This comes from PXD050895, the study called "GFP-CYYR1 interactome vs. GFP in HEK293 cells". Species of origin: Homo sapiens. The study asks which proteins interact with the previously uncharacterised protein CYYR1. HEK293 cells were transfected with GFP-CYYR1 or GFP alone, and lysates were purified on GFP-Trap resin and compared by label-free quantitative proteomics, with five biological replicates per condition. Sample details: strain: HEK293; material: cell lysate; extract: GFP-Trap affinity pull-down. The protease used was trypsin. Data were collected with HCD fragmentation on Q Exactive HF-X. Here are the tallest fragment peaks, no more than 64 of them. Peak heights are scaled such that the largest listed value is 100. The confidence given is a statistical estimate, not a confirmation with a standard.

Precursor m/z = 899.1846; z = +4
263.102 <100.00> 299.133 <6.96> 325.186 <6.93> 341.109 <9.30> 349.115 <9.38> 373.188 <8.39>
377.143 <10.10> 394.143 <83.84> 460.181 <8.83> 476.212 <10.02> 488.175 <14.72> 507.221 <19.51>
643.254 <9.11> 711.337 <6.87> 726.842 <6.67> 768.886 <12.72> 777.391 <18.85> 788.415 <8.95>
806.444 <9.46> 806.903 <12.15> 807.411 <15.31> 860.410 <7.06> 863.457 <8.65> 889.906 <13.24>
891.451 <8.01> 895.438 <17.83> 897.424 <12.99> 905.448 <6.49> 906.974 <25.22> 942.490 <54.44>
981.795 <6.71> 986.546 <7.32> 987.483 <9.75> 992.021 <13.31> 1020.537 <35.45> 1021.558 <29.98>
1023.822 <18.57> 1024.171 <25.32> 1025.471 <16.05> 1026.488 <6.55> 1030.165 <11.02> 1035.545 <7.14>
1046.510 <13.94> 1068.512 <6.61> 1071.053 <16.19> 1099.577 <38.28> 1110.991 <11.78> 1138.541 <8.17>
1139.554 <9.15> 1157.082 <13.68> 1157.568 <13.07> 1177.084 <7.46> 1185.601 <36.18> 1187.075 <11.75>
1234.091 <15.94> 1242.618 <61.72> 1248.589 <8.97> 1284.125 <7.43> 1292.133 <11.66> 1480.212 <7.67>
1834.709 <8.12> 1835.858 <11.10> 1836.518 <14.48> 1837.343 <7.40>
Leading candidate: DFMIQGGDFVNGDGTGVASIYRGPFADENFKLR
Posterior probability: 0.99
Not ruled out: none found
Formula: C160H237N43O50S
Monoisotopic mass: 3592.7045 Da
Mass error: +1.3 ppm
Share of listed intensity explained: 57%
Protein match: Peptidyl-prolyl cis-trans isomerase H (PPIH, O43447)
Position in protein: 71-103
Species: Homo sapiens
Stretches of unproven order: D1-F2, G6-F9, Y21-D27, E28-R33
Assignments: 263.102 [b2], 373.188 [internal MIQ], 377.143 [internal GGDF], 394.143 [b3], 476.212 [internal DFVN], 507.221 [b4], 806.444 [y6], 806.903 [y13^2], 807.411 [y13^2 M+1], 863.457 [y14^2], 906.974 [y15^2], 942.490 [y16^2], 992.021 [y17^2], 1020.537 [y18^2], 1071.053 [y19^2], 1099.577 [y20^2], 1157.082 [y21^2], 1177.084 [y22-NH3^2], 1185.601 [y22^2], 1234.091 [y23-NH3^2], 1242.618 [y23^2], 1292.133 [y24^2], 1480.212 [y28^2]